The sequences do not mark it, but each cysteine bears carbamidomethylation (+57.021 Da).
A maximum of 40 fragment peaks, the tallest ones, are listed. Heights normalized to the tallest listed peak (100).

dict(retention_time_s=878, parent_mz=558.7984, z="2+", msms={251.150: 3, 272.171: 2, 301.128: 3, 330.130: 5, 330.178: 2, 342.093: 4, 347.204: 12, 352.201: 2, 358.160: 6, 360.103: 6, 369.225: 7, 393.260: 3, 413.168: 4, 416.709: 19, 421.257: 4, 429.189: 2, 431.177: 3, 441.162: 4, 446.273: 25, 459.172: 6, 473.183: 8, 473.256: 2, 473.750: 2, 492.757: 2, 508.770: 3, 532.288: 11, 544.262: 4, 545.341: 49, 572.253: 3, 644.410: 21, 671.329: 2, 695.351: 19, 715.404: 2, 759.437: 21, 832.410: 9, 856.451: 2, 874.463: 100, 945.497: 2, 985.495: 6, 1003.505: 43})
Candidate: IEDDVVVTAR (confidence 99%)
Mods: none; Precursor mass error: -0.0 ppm; Explained intensity: 75%; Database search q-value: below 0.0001; Observed mass: 1115.582 Da; Order taken from the database: T8-R10
Fragment annotation:
330.130 → internal DDV
330.178 → y3-NH3
342.093 → internal EDD-H2O
347.204 → y3
358.160 → b3
360.103 → internal EDD
446.273 → y4
459.172 → internal EDDV
473.183 → b4
544.262 → a5
545.341 → y5
572.253 → b5
644.410 → y6
671.329 → b6
759.437 → y7
856.451 → y8-H2O
874.463 → y8
985.495 → y9-H2O
1003.505 → y9
Likely co-fragmented peptide: VAIHYYPPR, 2+, precursor 558.30. Ions: y2 272.171, y3 369.225, b4 421.257, y4 532.288, y5 695.351, y6 832.410, y7 945.497

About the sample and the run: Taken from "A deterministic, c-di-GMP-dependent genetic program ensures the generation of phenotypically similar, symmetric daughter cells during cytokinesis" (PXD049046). Organism: Myxococcus xanthus. The sample: material: cells; treatment: biotin 100 µM and cephalexin 35 µg/ml; time: 4 h; medium: 1% CTT liquid medium; extract: streptavidin enrichment of biotinylated proteins, on-bead tryptic digest. Cleaved with trypsin. Instrument: Orbitrap Exploris 480; fragmentation: HCD.